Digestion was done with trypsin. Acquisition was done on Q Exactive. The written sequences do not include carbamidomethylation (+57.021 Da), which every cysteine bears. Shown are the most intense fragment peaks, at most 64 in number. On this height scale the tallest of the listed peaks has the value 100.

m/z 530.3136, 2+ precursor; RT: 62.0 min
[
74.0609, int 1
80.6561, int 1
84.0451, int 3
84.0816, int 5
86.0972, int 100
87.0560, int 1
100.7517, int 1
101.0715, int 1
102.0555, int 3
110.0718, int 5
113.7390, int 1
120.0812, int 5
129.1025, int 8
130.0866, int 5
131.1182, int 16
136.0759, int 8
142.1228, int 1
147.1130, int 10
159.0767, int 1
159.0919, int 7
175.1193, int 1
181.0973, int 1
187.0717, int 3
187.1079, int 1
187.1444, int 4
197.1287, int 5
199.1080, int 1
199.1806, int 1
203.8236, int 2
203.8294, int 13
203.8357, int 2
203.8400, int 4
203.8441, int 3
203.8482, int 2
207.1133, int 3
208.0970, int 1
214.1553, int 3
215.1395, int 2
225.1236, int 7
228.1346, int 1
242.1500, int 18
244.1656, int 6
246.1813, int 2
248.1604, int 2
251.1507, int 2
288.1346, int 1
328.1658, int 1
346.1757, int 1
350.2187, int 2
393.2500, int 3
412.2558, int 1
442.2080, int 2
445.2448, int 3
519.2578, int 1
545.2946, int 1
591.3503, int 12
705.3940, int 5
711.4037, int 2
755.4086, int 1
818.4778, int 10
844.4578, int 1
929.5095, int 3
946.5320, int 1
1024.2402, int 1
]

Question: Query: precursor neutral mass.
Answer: The value is 1058.613 Da, the product of (m/z − 1.00728) and 2.

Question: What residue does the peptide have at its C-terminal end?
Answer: Lysine, written K.

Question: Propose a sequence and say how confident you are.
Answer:
#1 IQLNPTFVK (0.99)

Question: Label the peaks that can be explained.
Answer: imm. T 74.0609; imm. Q-NH3 84.0451; imm. K-NH3 84.0816; imm. L/I 86.0972; imm. N 87.0560; imm. Q 101.0715; imm. F 120.0812; y1-H2O 129.1025; y1-NH3 130.0866; y1 147.1130; internal-PT-H2O 181.0973; internal-PT 199.1080; a2 214.1553; b2-NH3 225.1236; internal-LN 228.1346; b2 242.1500; y2 246.1813; internal-PTF-H2O 328.1658; internal-PTF 346.1757; y3 393.2500; internal-PTFV 445.2448; y5 591.3503; y6 705.3940; y7 818.4778; y8-NH3 929.5095; y8 946.5320